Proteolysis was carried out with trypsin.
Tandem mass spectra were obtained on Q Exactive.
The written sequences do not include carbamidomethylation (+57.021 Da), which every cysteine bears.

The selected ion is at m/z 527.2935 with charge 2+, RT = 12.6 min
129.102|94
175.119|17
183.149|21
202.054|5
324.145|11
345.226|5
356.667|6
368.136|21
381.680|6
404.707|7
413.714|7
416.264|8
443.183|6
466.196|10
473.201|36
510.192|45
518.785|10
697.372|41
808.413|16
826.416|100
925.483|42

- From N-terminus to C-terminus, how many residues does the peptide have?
  10 residues in total.

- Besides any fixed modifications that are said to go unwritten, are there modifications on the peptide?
  No modification to report.

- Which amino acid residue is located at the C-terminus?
  The residue is arginine (R).

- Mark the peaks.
    175.119 y1
  345.226 y3
  404.707 y8-H2O++
  413.714 y8++
  416.264 y4
  518.785 precursor-NH3++
  697.372 y7
  808.413 y8-H2O
  826.416 y8
  925.483 y9

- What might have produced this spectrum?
  KVEGSHAVAR, probability 0.99

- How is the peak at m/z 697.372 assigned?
  The peak at m/z 697.372 is assigned to y7, which represents the last 7 residues (GSHAVAR), charge 1+.